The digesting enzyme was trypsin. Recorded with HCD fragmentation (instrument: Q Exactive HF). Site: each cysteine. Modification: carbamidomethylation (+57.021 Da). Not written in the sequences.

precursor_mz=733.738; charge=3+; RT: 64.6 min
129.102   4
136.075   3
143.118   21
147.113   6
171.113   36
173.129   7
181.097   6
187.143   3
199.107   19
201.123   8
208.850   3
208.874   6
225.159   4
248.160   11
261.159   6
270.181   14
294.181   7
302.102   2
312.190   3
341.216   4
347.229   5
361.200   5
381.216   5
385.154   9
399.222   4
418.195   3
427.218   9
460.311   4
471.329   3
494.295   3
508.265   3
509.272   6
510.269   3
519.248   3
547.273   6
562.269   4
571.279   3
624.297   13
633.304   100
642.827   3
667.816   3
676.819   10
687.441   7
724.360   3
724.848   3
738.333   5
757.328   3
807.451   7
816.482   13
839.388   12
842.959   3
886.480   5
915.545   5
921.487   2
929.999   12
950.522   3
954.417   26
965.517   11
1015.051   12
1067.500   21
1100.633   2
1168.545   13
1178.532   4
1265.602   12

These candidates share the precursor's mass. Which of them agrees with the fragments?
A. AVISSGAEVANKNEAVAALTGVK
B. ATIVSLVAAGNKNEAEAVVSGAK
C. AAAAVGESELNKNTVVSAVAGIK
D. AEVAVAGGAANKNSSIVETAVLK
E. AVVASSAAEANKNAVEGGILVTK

AVVASSAAEANKNAVEGGILVTK (E). Ion types: b and y; matched: 5 for A, 1 for B, 1 for C, 2 for D and 18 for E.

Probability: 0.99
Explained peaks:
* 147.113 = y1
* 248.160 = y2
* 347.229 = y3
* 460.311 = y4
* 687.441 = y7
* 816.482 = y8
* 915.545 = y9
* 1100.633 = y11
* 807.451 = y16 2+
* 842.959 = y17 2+
* 886.480 = y18 2+
* 929.999 = y19 2+
* 965.517 = y20 2+
* 1015.051 = y21 2+
* 171.113 = b2
* 270.181 = b3
* 341.216 = b4
* 642.827 = b14 2+
* 129.102 = y1-H2O
* 921.487 = y19-NH3 2+
* 143.118 = a2
Probably mixed in: LSPTIDTNDFNTK (2+, m/z 733.36): b2 201.123, b4 399.222, y4 509.272, y5 624.297, y7 839.388, y8 954.417, y9 1067.500, y10 1168.545, y11 1265.602